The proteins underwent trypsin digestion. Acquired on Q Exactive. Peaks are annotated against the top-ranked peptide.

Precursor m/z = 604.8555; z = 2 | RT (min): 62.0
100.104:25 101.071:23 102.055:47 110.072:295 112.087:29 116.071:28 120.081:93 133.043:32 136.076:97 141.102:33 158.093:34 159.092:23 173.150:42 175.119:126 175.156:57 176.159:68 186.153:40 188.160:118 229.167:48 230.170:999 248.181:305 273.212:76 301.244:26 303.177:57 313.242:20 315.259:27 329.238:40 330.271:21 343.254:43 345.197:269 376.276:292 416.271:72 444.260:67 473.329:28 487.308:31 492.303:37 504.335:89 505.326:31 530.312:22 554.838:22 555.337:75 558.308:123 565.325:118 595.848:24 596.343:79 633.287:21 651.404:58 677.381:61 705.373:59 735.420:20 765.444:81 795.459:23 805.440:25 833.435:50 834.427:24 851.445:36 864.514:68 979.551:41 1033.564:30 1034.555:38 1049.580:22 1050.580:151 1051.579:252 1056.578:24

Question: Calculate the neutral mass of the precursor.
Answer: 1207.696 Da, calculated as (m/z − 1.00728) × 2.

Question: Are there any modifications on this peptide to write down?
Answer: Yes. To be listed: a TMT 6/10/11-plex tag on the N-terminus, deamidation on N1 and a TMT 6/10/11-plex tag on K8.

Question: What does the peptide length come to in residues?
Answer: Length: 8 residues.

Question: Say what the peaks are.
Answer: y1 376.276, y4 651.404, y6 765.444, y7 864.514, b1 345.197, b4 558.308, b7 833.435, a2 416.271, a4 530.312, a7 805.440, prec-H2O++ 595.848, prec-NH3++ 596.343, Imm-F 120.081, intact tag 230.170

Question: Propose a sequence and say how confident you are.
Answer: (tmt)-N(deam)VGGGAFK(tmt) (high, 98%)

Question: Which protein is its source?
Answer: Retroelement silencing factor 1 (RESF1, A0A3Q1M436), residues 1399 to 1406.